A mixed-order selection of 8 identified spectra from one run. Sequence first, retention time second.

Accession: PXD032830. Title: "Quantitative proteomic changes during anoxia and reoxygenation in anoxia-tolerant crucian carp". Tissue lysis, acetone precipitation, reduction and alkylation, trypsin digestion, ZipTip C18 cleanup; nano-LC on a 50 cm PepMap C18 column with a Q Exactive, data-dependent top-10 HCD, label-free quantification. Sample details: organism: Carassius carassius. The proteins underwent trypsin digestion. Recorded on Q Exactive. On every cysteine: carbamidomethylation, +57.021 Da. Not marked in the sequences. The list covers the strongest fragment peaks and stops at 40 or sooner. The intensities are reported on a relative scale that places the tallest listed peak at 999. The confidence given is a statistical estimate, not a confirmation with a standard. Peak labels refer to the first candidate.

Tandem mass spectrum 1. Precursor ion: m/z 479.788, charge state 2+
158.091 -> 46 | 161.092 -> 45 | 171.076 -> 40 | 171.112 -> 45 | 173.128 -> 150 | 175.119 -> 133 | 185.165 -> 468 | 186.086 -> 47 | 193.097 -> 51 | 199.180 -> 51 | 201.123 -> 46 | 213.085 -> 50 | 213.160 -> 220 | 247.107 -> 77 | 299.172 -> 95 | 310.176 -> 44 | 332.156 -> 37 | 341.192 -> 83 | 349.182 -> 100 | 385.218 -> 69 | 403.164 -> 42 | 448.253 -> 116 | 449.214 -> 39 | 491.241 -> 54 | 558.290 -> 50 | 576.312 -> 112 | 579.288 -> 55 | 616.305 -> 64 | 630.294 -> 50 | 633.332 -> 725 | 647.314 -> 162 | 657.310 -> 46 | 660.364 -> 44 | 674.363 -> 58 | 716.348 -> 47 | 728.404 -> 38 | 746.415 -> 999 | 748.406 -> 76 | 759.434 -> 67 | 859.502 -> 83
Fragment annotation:
175.119  y1+ +R
349.182  y3+ +SS
448.253  y4+ +V
576.312  y5+ +Q
633.332  y6+ +G
746.415  y7+ +L
859.502  y8+ +L
213.160  b2+ +VL
158.091  y1-NH3+
332.156  y3-NH3+
616.305  y6-NH3+
728.404  y7-H2O+
185.165  a2+
171.112  internal-LG
186.086  internal-GQ
299.172  internal-LGQ
Suggested sequence: VLLGQVSSR
Conf.: 99%
Also possible: none found
Eluted at 30.4 min

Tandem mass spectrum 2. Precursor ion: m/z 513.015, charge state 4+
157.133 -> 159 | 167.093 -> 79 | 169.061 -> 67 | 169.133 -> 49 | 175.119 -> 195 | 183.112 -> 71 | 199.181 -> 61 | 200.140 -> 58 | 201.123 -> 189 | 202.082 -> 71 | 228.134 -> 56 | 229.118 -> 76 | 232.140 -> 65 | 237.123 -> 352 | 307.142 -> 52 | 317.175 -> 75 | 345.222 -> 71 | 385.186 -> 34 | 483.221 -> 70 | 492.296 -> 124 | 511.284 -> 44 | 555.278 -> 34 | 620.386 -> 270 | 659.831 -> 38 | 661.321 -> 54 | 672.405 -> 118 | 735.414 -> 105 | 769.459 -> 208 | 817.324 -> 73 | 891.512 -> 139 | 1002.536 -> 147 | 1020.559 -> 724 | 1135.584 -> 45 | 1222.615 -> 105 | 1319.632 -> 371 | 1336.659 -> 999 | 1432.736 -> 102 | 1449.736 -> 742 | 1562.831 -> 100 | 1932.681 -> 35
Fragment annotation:
175.119  y1+ +R
232.140  y2+ +G
345.222  y3+ +L
492.296  y4+ +F
620.386  y5+ +K
735.414  y6+ +D
891.512  y7+ +R
1020.559  y8+ +E
1135.584  y9+ +D
1222.615  y10+ +S
1336.659  y11+ +N
1449.736  y12+ +L
1562.831  y13+ +L
229.118  b2+ +VE
1002.536  y8-H2O+
1319.632  y11-NH3+
659.831  y11-H2O++
201.123  a2+
200.140  internal-NL-CO
202.082  internal-SN
228.134  internal-NL
Suggested sequence: VEGSNLLNSDERDKFLGR
Conf.: 99%
Also possible: none found
Eluted at 57.7 min

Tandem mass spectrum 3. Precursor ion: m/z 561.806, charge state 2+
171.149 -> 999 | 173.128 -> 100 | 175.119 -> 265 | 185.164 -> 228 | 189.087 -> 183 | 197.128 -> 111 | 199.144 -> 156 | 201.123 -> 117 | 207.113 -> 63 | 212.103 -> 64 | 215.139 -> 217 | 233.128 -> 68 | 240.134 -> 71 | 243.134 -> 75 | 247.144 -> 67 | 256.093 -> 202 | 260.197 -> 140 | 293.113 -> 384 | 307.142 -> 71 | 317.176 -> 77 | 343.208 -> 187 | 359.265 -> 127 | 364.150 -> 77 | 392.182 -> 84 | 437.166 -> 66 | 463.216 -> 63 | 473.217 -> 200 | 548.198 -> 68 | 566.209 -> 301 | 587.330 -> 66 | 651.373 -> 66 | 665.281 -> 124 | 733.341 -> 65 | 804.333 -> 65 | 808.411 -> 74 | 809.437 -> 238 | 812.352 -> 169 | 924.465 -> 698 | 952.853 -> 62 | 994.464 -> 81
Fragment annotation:
260.197  y2+ +IK
359.265  y3+ +V
651.373  y5+ +YE
809.437  y7+ +SA
924.465  y8+ +D
199.144  b2+ +VV
171.149  a2+
364.150  internal-AYE
392.182  internal-YEV
437.166  internal-DSAY
463.216  internal-AYEV
Suggested sequence: VVDSAYEVIK
Conf.: 99%
Also possible: none found
Eluted at 45.1 min

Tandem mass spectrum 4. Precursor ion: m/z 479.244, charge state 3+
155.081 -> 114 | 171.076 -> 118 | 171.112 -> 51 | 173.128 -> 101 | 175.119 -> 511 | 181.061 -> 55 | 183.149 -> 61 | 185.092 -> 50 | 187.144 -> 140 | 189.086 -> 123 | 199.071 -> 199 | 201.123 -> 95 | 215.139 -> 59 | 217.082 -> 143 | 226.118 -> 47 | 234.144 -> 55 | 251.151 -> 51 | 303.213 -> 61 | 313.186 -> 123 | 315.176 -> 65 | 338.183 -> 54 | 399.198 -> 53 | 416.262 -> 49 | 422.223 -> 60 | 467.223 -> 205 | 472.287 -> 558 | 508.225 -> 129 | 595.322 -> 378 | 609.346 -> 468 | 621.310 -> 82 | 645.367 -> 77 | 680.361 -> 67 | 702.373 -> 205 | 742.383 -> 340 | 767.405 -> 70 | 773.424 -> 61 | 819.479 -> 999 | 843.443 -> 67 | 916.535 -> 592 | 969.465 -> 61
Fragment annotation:
175.119  y1+ +R
472.287  y4+ +PLS
609.346  y5+ +H
819.479  y7+ +PI
916.535  y8+ +P
217.082  b2+ +ES
199.071  b2-H2O+
189.086  a2+
173.128  internal-LS-CO
185.092  internal-SP
201.123  internal-LS
251.151  internal-IH
645.367  internal-PIHPLS
Suggested sequence: ESSESPPIHPLSR
Conf.: 99%
Also possible: none found
Eluted at 24.9 min

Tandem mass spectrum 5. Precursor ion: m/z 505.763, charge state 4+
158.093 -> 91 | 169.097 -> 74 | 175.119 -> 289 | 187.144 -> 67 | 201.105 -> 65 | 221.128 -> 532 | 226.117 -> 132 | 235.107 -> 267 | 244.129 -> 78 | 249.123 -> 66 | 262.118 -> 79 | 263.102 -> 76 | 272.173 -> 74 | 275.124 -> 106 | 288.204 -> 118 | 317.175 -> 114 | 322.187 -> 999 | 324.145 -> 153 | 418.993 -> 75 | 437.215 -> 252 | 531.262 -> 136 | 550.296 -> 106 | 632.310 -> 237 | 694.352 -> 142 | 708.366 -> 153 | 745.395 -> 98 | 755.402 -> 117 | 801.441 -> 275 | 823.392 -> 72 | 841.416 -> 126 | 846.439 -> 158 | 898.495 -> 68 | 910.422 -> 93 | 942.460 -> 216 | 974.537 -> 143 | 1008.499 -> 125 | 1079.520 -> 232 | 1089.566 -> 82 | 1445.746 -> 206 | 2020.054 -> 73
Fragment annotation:
175.119  y1+ +R
531.262  y4+ +NNQ
632.310  y5+ +T
745.395  y6+ +I
846.439  y7+ +T
974.537  y8+ +K
1089.566  y9+ +D
1445.746  y12+ +PMK
158.093  y1-NH3+
Suggested sequence: VDFNVPMKDKTITNNQR
Conf.: 99%
Also possible: none found
Probable second peptide in the scan: TFDKNSDGTIDFR (3+, m/z 505.91): b2+ 249.123, y2+ 322.187, y3+ 437.215, y4+ 550.296, y6+ 708.366, y7+ 823.392, y8+ 910.422
Eluted at 39.8 min

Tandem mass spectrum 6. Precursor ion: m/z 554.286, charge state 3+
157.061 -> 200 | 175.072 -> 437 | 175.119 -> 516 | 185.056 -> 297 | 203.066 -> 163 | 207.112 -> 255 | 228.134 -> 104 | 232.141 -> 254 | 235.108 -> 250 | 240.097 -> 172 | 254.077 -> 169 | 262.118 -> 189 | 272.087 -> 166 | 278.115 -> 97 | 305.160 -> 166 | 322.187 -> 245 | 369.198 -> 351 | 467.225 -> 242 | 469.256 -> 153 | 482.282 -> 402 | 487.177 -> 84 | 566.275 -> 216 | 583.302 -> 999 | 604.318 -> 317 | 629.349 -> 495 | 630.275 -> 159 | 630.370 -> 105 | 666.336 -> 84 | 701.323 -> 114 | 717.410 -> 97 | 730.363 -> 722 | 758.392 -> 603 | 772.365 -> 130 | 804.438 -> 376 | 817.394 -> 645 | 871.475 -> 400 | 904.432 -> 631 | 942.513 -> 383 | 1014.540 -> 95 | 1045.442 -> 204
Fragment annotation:
175.119  y1+ +R
232.141  y2+ +G
369.198  y3+ +H
482.282  y4+ +L
629.349  y5+ +F
758.392  y6+ +E
871.475  y7+ +L
942.513  y8+ +A
240.097  b2-H2O+
467.225  b4-H2O+
701.323  b6-H2O+
772.365  b7-H2O+
Suggested sequence: QELNYAALEFLHGR
Conf.: 99%
Also possible: none found
Eluted at 93.3 min

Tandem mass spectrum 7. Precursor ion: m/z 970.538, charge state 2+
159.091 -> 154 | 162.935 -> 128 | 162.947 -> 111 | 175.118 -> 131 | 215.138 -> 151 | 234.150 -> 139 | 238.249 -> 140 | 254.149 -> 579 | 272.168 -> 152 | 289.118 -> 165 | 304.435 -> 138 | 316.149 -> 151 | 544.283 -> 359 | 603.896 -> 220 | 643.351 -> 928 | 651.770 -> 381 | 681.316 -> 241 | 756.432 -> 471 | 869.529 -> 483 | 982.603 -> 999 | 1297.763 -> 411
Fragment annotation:
175.118  y1+ +R
272.168  y2+ +P
544.283  y5+ +GTN
643.351  y6+ +V
756.432  y7+ +L
869.529  y8+ +L
982.603  y9+ +L
1297.763  y12+ +SDL
215.138  b2+ +IT
254.149  b3-H2O+
316.149  internal-SDL
Suggested sequence: ITGIEESDLLLLVGTNPR
Conf.: 99%
Also possible: none found
Eluted at 136.3 min

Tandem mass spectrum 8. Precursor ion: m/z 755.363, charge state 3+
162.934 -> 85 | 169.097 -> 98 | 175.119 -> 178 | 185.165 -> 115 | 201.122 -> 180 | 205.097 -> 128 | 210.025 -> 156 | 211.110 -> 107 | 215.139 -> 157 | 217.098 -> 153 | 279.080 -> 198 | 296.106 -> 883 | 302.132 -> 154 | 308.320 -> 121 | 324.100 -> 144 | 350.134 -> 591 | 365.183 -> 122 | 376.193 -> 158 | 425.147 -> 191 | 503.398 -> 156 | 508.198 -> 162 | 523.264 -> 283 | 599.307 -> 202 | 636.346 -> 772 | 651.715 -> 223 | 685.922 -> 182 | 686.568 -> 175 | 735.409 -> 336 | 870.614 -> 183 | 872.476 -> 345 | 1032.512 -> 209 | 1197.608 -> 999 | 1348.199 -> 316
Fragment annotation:
175.119  y1+ +R
376.193  y3+ +SN
523.264  y4+ +F
636.346  y5+ +L
735.409  y6+ +V
872.476  y7+ +H
1197.608  y10+ +PNN
599.307  y10++
324.100  b2+ +CY
425.147  b3+ +T
296.106  a2+
215.139  internal-LT
302.132  internal-TEA
Suggested sequence: CYTEALTLDPNNHVLFSNR
Conf.: 99%
Also possible: none found
Eluted at 90.2 min